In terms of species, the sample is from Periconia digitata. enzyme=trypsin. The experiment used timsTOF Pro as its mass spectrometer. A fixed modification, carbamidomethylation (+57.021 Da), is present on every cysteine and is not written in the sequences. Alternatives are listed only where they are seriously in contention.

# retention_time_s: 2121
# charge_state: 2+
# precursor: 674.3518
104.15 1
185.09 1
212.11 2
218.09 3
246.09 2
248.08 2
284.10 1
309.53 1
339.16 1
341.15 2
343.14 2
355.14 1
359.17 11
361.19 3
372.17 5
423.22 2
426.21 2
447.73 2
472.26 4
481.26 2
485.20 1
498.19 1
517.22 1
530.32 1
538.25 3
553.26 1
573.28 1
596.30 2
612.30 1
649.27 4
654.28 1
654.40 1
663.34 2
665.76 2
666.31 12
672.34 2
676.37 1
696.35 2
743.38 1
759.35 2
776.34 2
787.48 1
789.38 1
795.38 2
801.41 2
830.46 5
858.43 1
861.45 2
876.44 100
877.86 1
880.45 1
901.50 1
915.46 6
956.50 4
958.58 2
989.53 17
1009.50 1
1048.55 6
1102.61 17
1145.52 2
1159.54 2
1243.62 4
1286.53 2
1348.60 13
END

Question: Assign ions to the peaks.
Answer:
* 423.22 = y3
* 666.31 = y5
* 876.44 = y7
* 989.53 = y8
* 1102.61 = y9
* 246.09 = b2
* 359.17 = b3
* 472.26 = b4
* 649.27 = y5-NH3
* 858.43 = y7-H2O
* 218.09 = a2

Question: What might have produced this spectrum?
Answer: NMLLPIQDEFK
Probability correct: 0.99

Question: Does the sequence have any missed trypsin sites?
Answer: It has none.

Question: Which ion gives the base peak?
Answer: At m/z 876.44 the ion is y7, which denotes the last 7 residues (PIQDEFK), charge 1+.

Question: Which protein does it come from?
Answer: Ankyrin repeat protein nuc-2 (PDIGIT_LOCUS11836, A0A9W4XP77), residues 649 to 659.

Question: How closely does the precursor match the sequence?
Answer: Referenced to the computed m/z of 674.3525, the error is -1.0 ppm.